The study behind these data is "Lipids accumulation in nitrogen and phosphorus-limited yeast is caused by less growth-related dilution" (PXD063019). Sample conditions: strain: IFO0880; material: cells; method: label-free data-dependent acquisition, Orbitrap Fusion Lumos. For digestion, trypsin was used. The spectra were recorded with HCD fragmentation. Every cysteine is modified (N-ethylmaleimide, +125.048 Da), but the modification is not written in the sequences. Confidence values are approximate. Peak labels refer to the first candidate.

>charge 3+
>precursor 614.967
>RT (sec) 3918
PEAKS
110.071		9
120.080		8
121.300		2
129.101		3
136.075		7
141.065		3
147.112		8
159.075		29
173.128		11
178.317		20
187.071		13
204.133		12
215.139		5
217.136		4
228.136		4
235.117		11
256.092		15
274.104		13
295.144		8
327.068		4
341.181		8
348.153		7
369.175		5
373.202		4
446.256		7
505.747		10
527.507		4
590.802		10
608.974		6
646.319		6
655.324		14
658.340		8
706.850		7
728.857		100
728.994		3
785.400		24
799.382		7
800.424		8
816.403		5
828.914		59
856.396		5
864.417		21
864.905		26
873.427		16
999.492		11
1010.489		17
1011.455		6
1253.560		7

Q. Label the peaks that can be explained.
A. 147.112 [y1], 204.133 [y2], 446.256 [y4], 658.340 [y6], 816.403 [y8], 873.427 [y9], 1010.489 [y10], 505.747 [y10²⁺], 590.802 [y12²⁺], 655.324 [y13²⁺], 728.857 [y14²⁺], 785.400 [y15²⁺], 828.914 [y16²⁺], 864.417 [y17²⁺], 187.071 [b2], 274.104 [b3], 129.101 [y1-H2O], 799.382 [y8-NH3], 856.396 [y9-NH3], 646.319 [y13-H2O²⁺], 256.092 [b3-H2O], 369.175 [b4-H2O], 159.075 [a2], 608.974 [p-H2O³⁺], 348.153 [internal-FEA], 110.071 [H immonium], 120.080 [F immonium]

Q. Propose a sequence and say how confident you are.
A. DASIFEAVHGSAPDIEGK
Probability correct: 0.99

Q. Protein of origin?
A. Isocitrate dehydrogenase [NAD] subunit 2, mitochondrial (RHTO0S_02e01750g, A0A061AFQ9, Rhodotorula toruloides), residues 292 to 309; the same sequence is also encoded elsewhere (other genes: 2).